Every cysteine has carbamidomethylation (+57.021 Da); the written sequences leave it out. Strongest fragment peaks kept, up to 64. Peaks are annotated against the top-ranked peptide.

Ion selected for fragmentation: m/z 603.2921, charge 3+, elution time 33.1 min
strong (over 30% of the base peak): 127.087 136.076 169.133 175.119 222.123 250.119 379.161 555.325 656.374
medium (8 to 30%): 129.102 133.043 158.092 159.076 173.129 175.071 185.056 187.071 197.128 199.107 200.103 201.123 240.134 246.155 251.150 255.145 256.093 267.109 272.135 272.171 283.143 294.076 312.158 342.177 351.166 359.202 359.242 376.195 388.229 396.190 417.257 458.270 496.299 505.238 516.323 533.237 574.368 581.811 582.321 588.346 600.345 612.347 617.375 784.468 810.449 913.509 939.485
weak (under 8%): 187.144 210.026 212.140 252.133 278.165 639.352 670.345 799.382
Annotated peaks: 175.119 y1 | 417.257 y3 | 516.323 y4 | 617.375 y5 | 158.092 y1-NH3 | 600.345 y5-NH3 | 185.056 b2-H2O | 256.093 b3-H2O | 175.071 a2 | 133.043 immonium C(cam)
Sequences that fit:
1) DSAQAATGECTVTVAK(+43.01)R | 40%
Neutral mass: 1806.854 Da

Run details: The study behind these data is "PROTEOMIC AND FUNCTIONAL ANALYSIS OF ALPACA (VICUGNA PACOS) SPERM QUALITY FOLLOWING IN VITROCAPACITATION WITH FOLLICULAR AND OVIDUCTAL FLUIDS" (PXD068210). Sample source (organism): Vicugna pacos. Fluids centrifuged and filtered; 20 µg protein run into 10% SDS-PAGE, Coomassie stained, lane excised, reduced, alkylated, trypsin in-gel digested, Zip-Tip C18 desalted; nanoLC (EASY-nLC 1000) on Q Exactive, data-dependent MS/MS. The sample: material: follicular fluid; time: preovulatory (7-9 mm follicles). Proteins were digested with trypsin. Mass spectrometer: Q Exactive. Fragmentation method: HCD.